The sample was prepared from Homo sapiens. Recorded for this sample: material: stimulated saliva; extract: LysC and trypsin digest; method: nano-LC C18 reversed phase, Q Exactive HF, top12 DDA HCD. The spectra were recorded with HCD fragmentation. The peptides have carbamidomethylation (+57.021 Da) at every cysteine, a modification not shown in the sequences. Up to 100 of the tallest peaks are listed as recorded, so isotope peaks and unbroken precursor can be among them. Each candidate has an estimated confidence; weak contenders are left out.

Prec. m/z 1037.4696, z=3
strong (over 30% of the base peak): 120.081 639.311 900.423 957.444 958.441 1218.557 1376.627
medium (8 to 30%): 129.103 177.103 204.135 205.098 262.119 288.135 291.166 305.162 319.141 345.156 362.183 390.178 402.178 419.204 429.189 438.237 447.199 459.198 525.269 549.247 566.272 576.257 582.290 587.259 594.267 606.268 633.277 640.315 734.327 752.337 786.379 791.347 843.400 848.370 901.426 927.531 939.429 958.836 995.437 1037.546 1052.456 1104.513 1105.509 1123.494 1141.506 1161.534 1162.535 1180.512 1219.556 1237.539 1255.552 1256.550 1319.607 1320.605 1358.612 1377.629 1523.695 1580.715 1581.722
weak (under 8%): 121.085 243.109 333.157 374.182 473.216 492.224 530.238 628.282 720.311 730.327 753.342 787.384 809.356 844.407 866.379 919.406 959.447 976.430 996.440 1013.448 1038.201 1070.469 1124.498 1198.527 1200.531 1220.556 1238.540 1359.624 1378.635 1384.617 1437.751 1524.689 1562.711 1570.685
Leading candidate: FGGAGGFGTGGFGAGGFGAGFGTGGFGGGFGGSFSGK (firm)
Elemental formula: C143H188N38O42 | Precursor error: +4.1 ppm | Precursor neutral mass: 3109.387 Da | Residues whose order the peaks leave open: F1-G2, G8-T9, F17-A19, G36-K37
Identified fragments:
mz,ion
120.081,F immonium
121.085,F immonium isotope
129.103,y1-H2O
177.103,a2
204.135,y2
205.098,b2
243.109,internal GGAG
262.119,b3
291.166,y3
305.162,a4
319.141,internal GGFG
333.157,b4
362.183,a5
390.178,b5
419.204,a6
429.189,b6-H2O
438.237,y4
447.199,b6
525.269,y5
566.272,a7
576.257,b7-H2O
582.290,y6
594.267,b7
633.277,b8-H2O
639.311,y7
640.315,y7 isotope
734.327,b9-H2O
752.337,b9
753.342,b9 isotope
786.379,y8
787.384,y8 isotope
791.347,b10-H2O
809.356,b10
843.400,y9
844.407,y9 isotope
848.370,b11-H2O
866.379,b11
900.423,y10
901.426,y10 isotope
939.429,y11-H2O
957.444,y11
958.441,y11 isotope
959.447,y11 2nd isotope
995.437,b12-H2O
996.440,b12-H2O isotope
1013.448,b12
1052.456,b13-H2O
1070.469,b13
1104.513,y12
1105.509,y12 isotope
1123.494,b14-H2O
1124.498,b14-H2O isotope
1141.506,b14
1161.534,y13
1162.535,y13 isotope
1180.512,b15-H2O
1198.527,b15
1218.557,y14
1219.556,y14 isotope
1220.556,y14 2nd isotope
1237.539,b16-H2O
1238.540,b16-H2O isotope
1255.552,b16
1256.550,b16 isotope
1319.607,y15
1320.605,y15 isotope
1358.612,y16-H2O
1359.624,y16-H2O isotope
1376.627,y16
1377.629,y16 isotope
1378.635,y16 2nd isotope
1384.617,b17-H2O
1523.695,y17
1524.689,y17 isotope
1562.711,y18-H2O
1580.715,y18
1581.722,y18 isotope